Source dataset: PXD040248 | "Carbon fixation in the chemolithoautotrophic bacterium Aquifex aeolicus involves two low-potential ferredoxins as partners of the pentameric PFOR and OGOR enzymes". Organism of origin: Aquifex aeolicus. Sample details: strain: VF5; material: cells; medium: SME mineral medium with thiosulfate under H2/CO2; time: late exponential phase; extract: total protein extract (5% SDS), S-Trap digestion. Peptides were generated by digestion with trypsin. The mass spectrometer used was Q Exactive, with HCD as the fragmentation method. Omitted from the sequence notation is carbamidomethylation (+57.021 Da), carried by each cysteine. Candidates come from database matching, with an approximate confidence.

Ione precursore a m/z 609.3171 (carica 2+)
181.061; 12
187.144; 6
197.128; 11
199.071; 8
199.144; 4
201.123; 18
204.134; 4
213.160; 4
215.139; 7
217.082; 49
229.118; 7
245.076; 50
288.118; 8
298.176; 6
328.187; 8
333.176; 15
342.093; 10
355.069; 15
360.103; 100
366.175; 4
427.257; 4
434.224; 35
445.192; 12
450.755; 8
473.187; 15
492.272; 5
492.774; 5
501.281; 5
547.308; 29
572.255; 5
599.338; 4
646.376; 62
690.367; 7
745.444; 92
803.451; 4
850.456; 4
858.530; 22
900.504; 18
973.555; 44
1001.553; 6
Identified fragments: 333.176 y3, 434.224 y4, 547.308 y5, 646.376 y6, 745.444 y7, 858.530 y8, 973.555 y9, 245.076 b2, 360.103 b3, 473.187 b4, 572.255 b5, 342.093 b3-H2O, 217.082 a2, 445.192 a4, 199.144 int. VV, 201.123 int. DI-CO, 213.160 int. IV, 229.118 int. DI, 288.118 int. TGE, 328.187 int. DIV, 427.257 int. DIVV
Assignment: DEDIVVITGEK (99%)
Modified residues: none | Error: +0.8 ppm | Share of listed intensity explained: 81% | Bond coverage: 7 of 10 | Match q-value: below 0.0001 | Organism: Aquifex aeolicus | Observed mass: 1216.620 Da | Residues the ladder does not order: D1-E2, G9-K11
Probable co-eluting peptide: ITTPLTDEVVK (2+, m/z 608.34): 215.139 b2, 690.367 y6, 803.451 y7, 900.504 y8, 1001.553 y9